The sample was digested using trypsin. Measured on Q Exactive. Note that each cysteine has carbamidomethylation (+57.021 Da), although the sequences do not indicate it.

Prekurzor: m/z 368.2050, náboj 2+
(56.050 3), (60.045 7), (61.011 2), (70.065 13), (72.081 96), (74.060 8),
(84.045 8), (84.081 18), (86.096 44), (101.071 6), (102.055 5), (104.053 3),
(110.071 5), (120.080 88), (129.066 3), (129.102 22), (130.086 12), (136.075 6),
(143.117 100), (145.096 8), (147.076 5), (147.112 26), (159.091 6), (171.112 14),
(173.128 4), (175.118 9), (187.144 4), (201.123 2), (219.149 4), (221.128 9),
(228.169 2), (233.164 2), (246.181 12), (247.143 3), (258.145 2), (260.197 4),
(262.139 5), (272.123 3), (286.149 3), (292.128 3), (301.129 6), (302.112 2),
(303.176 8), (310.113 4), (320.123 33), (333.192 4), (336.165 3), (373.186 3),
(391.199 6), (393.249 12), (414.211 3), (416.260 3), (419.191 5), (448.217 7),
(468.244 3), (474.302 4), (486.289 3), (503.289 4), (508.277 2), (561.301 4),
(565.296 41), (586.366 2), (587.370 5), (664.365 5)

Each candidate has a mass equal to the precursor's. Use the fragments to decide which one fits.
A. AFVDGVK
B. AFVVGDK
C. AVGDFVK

C, that is, AVGDFVK. Matching the b and y ions to the spectrum gives 3 for A, 3 for B and 7 for C.

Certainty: 99%
Explained peaks: 72.081 (imm V), 84.081 (imm K-NH3), 120.080 (imm F), 129.102 (y1-H2O), 130.086 (y1-NH3), 143.117 (a2), 147.112 (y1), 171.112 (b2), 219.149 (int(FV-CO)), 228.169 (y2-H2O), 246.181 (y2), 247.143 (int(FV)), 272.123 (int(VGD)), 320.123 (int(GDF)), 393.249 (y3), 419.191 (int(VGDF)), 508.277 (y4), 565.296 (y5), 664.365 (y6)